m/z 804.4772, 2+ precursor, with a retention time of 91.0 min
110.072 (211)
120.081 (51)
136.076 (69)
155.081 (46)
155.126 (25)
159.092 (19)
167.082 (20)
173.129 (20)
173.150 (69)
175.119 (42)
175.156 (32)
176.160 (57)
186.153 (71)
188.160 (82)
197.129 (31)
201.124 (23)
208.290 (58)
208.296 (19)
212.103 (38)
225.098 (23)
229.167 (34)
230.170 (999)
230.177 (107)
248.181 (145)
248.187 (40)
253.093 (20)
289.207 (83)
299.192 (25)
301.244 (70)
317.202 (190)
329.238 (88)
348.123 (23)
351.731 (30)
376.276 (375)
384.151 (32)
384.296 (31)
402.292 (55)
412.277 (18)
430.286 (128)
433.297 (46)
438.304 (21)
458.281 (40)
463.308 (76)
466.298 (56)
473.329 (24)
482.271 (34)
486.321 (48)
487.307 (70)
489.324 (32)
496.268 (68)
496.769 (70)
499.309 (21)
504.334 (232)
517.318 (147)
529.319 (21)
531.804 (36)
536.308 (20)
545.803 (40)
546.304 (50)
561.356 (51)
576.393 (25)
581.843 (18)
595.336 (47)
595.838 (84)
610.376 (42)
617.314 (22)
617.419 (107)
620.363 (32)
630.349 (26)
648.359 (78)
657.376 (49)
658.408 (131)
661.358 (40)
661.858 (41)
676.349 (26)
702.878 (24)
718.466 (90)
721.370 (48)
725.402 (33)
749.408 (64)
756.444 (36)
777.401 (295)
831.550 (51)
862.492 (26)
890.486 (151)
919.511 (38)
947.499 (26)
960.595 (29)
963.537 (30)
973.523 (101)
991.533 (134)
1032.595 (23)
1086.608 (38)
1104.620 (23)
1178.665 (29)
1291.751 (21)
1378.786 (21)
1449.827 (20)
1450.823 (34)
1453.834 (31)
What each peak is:
230.170: tag ion
289.207: a_1
317.202: b_1
348.123: int(SME)
376.276: y_1
402.292: a_2
412.277: b_2-H2O
430.286: b_2
486.321: y_2-H2O
487.307: y_2-NH3
489.324: a_3
499.309: b_3-H2O
504.334: y_2
517.318: b_3
617.419: y_3
620.363: a_4
630.349: b_4-H2O
648.359: b_4
718.466: y_4
749.408: a_5
777.401: b_5
831.550: y_5
862.492: a_6
890.486: b_6
960.595: y_6
963.537: a_7
973.523: b_7-H2O
991.533: b_7
1086.608: b_8-H2O
1104.620: b_8
1178.665: y_8
1291.751: y_9
Candidate: [+229.1629]-SLSMELTIQK[+229.1629]
Reliability: high, 99%
Precursor error: +1.8 ppm; Cleavages seen: 9 of 9; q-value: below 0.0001; Taxon: Homo sapiens; Order not shown by the fragments: none
Looks chimeric with: [+229.1629]-VEAQVYILSK[+229.1629] [z=2] - b_2 458.281, y_2 463.308, b_3 529.319, y_3 576.393, b_4 657.376, b_5 756.444, b_6 919.511, b_7 1032.595

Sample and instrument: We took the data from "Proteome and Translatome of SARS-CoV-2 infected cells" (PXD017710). The sample analysed here came from Homo sapiens. Sample conditions: run type: fraction series; material: cells; fraction: 6. Protein digestion was performed with trypsin. Fragmentation: HCD; instrument: Q Exactive HF.